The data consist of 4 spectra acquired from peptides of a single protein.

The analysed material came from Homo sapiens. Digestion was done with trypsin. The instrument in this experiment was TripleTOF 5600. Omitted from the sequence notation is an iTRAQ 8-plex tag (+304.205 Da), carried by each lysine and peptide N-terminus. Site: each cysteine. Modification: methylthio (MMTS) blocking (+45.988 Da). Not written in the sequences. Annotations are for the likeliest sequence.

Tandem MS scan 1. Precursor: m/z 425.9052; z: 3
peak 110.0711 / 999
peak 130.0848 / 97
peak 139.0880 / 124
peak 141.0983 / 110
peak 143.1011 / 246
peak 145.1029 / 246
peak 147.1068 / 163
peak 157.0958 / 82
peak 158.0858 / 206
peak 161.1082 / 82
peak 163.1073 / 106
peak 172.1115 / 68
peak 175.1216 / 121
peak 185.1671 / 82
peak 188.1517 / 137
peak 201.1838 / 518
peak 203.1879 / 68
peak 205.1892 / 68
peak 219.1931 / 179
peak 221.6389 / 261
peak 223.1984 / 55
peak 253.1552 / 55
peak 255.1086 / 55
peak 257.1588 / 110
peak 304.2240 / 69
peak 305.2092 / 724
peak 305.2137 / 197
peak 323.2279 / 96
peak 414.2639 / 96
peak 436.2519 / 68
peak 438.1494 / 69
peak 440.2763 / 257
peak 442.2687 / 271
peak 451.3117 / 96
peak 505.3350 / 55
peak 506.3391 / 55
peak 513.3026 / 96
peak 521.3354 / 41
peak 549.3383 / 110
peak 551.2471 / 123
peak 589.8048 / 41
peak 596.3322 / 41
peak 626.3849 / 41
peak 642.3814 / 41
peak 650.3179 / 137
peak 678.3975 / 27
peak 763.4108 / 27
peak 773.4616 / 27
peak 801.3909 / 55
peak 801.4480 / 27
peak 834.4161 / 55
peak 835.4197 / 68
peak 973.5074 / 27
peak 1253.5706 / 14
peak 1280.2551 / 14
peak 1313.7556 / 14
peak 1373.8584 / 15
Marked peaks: 175.1216 y1, 551.2471 y4, 650.3179 y5, 834.4161 y7, 442.2687 b1, 221.6389 b1^2, 513.3026 b2, 257.1588 b2^2, 626.3849 b3, 110.0711 Imm-H, 305.2137 intact tag
Call: HAIVICNR
How sure: good

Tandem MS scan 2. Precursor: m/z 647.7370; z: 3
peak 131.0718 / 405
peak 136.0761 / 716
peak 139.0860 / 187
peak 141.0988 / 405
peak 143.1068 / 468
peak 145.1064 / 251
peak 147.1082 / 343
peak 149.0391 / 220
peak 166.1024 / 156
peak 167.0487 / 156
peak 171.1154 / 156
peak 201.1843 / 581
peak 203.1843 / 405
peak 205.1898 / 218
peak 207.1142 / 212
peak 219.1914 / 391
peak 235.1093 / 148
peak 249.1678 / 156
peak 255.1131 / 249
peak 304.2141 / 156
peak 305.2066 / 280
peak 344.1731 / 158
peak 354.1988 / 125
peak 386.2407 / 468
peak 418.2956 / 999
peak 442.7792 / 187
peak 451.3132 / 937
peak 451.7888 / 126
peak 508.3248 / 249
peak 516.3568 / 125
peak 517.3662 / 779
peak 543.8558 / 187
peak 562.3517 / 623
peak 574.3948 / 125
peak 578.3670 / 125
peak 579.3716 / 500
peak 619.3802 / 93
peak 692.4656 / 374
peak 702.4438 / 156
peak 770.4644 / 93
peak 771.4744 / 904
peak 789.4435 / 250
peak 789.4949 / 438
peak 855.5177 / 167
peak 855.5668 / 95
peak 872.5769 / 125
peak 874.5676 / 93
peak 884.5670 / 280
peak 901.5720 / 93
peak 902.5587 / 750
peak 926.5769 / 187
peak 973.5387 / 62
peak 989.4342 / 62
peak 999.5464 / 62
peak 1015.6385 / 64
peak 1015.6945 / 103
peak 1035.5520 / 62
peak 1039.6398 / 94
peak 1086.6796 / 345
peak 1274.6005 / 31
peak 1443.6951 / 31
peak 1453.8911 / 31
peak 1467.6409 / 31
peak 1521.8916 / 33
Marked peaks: 451.3132 y1, 579.3716 y2, 692.4656 y3, 855.5177 y4, 926.5769 y5, 1039.6398 y6, 418.2956 b1, 517.3662 b2, 574.3948 b3, 702.4438 b4, 902.5587 b6, 1015.6385 b7, 1086.6796 b8, 562.3517 y2-NH3, 771.4744 b5-H2O, 884.5670 b6-H2O, 874.5676 a6, 207.1142 internal AY-CO, 235.1093 internal AY, 136.0761 Imm-Y
Call: LVGQSIIAYLQK
How sure: firm

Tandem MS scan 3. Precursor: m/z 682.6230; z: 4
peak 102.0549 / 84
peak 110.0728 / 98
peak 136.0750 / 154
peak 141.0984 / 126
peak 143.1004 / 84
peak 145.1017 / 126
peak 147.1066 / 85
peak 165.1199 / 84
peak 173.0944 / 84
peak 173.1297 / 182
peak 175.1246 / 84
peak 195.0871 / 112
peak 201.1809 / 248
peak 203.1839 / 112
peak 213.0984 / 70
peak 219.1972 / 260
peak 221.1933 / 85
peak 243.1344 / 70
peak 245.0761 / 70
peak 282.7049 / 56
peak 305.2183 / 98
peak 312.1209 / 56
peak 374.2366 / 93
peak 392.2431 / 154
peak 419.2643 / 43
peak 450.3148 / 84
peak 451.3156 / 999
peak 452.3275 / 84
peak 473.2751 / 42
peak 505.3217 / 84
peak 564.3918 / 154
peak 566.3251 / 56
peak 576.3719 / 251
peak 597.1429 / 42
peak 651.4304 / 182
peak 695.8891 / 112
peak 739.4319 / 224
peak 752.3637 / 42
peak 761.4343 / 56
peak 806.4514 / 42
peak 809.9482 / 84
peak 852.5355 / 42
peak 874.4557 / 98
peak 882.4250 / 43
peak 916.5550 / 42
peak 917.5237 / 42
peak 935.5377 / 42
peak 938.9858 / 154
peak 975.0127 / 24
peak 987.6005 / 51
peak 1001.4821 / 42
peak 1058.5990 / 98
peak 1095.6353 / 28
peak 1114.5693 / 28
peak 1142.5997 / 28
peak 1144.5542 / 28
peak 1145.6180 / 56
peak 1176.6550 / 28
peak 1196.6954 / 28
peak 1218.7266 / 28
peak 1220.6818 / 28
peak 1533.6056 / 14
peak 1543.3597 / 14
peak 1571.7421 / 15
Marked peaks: 451.3156 y1, 564.3918 y2, 282.7049 y2^2, 651.4304 y3, 392.2431 b1, 505.3217 b2, 576.3719 b3, 739.4319 b4, 1095.6353 b8, 1196.6954 b9, 695.8891 b11^2, 809.9482 b13^2, 874.4557 b14^2, 938.9858 b15^2, 935.5377 b6-H2O, 195.0871 internal HG, 245.0761 internal DE, 102.0549 Imm-E, 110.0728 Imm-H, 136.0750 Imm-Y
Call: SLAYLTAATHGLDEEAESLK
How sure: firm

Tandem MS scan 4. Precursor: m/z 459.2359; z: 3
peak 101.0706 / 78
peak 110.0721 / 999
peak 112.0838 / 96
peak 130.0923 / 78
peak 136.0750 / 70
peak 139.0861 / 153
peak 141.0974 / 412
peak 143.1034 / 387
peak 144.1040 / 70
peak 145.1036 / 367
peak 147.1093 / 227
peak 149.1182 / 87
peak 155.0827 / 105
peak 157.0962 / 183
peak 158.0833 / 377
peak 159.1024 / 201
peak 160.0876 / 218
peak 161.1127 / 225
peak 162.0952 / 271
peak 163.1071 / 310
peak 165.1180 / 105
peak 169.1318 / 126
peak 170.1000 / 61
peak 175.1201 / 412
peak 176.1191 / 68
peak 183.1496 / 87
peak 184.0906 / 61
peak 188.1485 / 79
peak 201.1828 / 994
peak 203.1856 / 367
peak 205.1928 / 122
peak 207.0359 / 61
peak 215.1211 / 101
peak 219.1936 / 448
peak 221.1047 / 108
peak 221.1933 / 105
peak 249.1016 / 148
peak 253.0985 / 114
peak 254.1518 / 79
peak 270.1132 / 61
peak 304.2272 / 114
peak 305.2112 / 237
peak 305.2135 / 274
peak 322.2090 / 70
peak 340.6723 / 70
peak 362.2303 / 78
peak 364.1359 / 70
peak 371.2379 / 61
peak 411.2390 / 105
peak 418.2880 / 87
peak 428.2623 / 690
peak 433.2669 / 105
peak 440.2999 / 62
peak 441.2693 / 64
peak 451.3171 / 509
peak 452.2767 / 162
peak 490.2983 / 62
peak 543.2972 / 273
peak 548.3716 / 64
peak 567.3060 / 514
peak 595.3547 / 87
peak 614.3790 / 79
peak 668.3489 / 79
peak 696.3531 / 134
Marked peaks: 175.1201 y1, 371.2379 y3, 428.2623 y4, 543.2972 y5, 340.6723 y6^2, 452.2767 b1, 567.3060 b2, 696.3531 b3, 411.2390 y4-NH3, 668.3489 a3, 254.1518 internal GPV, 110.0721 Imm-H, 305.2135 intact tag
Call: FDEHDGPVR
How sure: firm

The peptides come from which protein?
Coatomer subunit alpha (COPA, P53621).

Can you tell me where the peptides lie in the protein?
FDEHDGPVR (47-55), HAIVICNR (509-516), LVGQSIIAYLQK (620-631), SLAYLTAATHGLDEEAESLK (756-775).

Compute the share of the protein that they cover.
4% of the sequence (49 out of 1224 residues).